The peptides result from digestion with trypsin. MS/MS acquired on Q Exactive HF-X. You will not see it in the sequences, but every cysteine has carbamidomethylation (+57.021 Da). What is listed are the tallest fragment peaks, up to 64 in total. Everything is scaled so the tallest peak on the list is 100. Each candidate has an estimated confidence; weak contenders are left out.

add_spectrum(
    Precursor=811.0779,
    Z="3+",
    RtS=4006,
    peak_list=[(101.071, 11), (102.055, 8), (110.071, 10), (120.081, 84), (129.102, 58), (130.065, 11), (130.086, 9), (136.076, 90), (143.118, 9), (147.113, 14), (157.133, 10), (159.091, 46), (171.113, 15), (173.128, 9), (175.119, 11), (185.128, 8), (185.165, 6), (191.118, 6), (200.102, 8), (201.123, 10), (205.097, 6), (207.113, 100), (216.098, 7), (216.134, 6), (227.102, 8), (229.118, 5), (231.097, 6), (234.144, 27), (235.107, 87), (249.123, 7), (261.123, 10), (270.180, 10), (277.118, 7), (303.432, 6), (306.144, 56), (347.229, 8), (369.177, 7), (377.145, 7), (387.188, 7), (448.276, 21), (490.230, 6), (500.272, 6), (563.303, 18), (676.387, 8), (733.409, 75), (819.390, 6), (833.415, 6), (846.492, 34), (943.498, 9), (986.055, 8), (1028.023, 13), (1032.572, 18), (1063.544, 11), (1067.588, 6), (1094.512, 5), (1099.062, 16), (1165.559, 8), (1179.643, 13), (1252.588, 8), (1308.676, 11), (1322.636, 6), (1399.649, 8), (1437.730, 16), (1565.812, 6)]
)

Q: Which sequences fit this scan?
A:
1. AYAAGFGDLKEEFWLGLDTLSK [99%]

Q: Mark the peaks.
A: 102.06 [Imm-E] | 120.08 [Imm-F] | 129.10 [y1-18] | 130.09 [y1-17] | 136.08 [Imm-Y] | 143.12 [internal LG-28] | 147.11 [y1] | 159.09 [Imm-W] | 171.11 [internal LG] | 173.13 [internal LS-28] | 200.10 [internal AAG] | 201.12 [internal LS] | 205.10 [internal GF] | 207.11 [a2] | 216.13 [y2-18] | 229.12 [internal DL] | 234.14 [y2] | 235.11 [b2] | 249.12 [internal EF-28] | 277.12 [internal EF] | 306.14 [b3] | 347.23 [y3] | 369.18 [internal KEE-18] | 377.15 [internal GFGD] | 387.19 [internal KEE] | 448.28 [y4] | 500.27 [internal LKEE] | 563.30 [y5] | 676.39 [y6] | 733.41 [y7] | 846.49 [y8] | 1028.02 [y18^2] | 1032.57 [y9] | 1063.54 [y19^2] | 1099.06 [y20^2] | 1179.64 [y10] | 1252.59 [b12] | 1308.68 [y11] | 1399.65 [b13] | 1437.73 [y12] | 1565.81 [y13]